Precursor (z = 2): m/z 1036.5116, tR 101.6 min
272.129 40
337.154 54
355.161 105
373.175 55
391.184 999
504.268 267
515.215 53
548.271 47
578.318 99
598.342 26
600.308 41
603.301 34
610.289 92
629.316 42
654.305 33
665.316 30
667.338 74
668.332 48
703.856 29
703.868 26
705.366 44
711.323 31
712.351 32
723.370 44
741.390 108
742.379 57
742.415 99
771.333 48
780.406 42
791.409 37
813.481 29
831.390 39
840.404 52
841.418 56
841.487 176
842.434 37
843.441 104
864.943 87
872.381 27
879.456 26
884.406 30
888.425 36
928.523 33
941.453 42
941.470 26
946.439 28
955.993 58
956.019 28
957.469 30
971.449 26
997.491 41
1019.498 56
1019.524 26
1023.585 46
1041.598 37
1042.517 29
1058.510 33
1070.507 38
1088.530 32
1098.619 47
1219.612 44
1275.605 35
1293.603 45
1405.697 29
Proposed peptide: TYYSLITSFSELYLPSST [high]
Modified residues: none
Elemental formula: C97H142N18O32
Theoretical neutral mass: 2071.0038 Da
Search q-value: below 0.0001
Species: Homo sapiens
Annotation:
373.175 → y4-H2O
391.184 → y4
504.268 → y5
515.215 → b4
610.289 → b5-H2O
667.338 → y6
723.370 → b6-H2O
741.390 → b6
842.434 → b7
1405.697 → b12

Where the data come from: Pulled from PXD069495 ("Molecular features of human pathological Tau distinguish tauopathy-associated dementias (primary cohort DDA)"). Sample species: Homo sapiens. Sample details: material: cerebral cortex; clinical group: chronic traumatic encephalopathy; extract: sarkosyl-insoluble fraction. Protein digestion was performed with trypsin. Measurements were performed with timsTOF Pro as the instrument.